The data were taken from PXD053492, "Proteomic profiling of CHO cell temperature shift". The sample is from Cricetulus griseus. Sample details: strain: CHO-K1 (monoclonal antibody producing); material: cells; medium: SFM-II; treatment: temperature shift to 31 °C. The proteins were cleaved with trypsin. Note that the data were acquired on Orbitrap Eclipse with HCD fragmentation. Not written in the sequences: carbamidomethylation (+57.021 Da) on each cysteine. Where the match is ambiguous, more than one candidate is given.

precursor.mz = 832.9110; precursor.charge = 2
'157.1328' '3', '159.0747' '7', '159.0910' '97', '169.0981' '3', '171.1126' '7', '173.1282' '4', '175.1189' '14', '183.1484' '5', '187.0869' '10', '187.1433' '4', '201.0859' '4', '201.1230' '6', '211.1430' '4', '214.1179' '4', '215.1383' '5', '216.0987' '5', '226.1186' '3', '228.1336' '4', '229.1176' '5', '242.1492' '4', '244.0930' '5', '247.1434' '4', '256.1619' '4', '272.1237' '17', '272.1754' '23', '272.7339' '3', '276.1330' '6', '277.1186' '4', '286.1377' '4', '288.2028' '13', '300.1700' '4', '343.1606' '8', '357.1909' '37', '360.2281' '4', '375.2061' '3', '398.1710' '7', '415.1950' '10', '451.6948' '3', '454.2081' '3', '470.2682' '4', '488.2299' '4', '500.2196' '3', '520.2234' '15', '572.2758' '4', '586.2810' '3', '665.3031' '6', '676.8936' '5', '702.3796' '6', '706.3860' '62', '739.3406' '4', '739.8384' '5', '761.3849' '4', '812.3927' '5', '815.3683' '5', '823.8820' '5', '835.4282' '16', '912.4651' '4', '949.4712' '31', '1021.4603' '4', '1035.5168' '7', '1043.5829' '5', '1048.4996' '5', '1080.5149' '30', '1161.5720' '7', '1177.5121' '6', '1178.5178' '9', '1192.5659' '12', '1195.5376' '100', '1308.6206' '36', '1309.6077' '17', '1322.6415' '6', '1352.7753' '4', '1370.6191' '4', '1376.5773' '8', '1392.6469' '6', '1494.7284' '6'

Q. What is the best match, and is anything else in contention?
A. GIWIDMNEPSSFIR - 0.99

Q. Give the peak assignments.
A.
ion	m/z
y(10)	1195.54
imm W	159.09
y(6)	706.39
b(3)	357.19
y(11)	1308.62
y(8)	949.47
y(9)	1080.51
int. IW-CO	272.18
int. PSS	272.12
y(7)	835.43
y(1)	175.12
y(2)	288.20
int. WID	415.20
y(10)-NH3	1178.52
b(2)	171.11
int. ID-CO	201.12
y(12)-NH3(2+) isotope	739.84
int. NE-CO	216.10
int. ID	229.12
int. NE	244.09
y(12)-NH3(2+)	739.34
int. IW	300.17

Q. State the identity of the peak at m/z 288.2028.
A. m/z 288.2028 is assigned as y(2), that is, the last 2 residues (IR), charge 1+.

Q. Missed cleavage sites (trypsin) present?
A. No missed cleavages.

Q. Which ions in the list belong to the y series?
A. y1, y2, y6, y7, y8, y9, y10 and y11.

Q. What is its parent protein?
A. Lysosomal alpha-glucosidase (A0A8C2QK49), residues 510 to 523 (not unique: other genes encoding it, 1).